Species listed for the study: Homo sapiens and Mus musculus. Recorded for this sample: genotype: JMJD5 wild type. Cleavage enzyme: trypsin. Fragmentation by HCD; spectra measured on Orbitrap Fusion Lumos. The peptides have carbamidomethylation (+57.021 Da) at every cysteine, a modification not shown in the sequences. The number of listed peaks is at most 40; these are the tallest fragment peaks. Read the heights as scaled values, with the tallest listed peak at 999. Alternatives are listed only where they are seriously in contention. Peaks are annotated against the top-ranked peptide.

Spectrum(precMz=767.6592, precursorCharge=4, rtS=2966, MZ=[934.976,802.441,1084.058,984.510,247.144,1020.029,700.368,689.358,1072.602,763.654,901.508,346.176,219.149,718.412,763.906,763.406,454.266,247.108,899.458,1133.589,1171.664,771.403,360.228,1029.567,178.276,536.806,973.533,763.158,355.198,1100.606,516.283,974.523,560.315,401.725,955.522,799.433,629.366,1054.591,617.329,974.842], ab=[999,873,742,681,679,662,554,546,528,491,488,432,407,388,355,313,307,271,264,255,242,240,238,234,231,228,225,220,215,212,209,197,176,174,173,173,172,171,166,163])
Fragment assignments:
| m/z | ion |
|---|---|
| 560.315 | y4+ |
| 689.358 | y5+ +E |
| 802.441 | y6+ +L |
| 401.725 | y6++ |
| 901.508 | y7+ +V |
| 1029.567 | y8+ +Q |
| 1100.606 | y9+ +A |
| 899.458 | b16++ |
| 934.976 | b17++ +A |
| 984.510 | b18++ +V |
| 1020.029 | b19++ +A |
| 1084.058 | b20++ +Q |
| 1133.589 | b21++ +V |
| 763.158 | parent-H2O++++ |
| 763.406 | parent-NH3++++ |
| 763.654 | parent-NH3++++ isotope |
| 763.906 | parent-NH3++++ 2nd isotope |
Proposed peptide: EQEVAALRRSLEQSEAAVAQVLEERQK 90%
Mods: none
Elemental formula: C128H219N41O46
Share of listed intensity explained: 54%
Cleavages seen: 8 of 26
Neutral mass: 3066.608 Da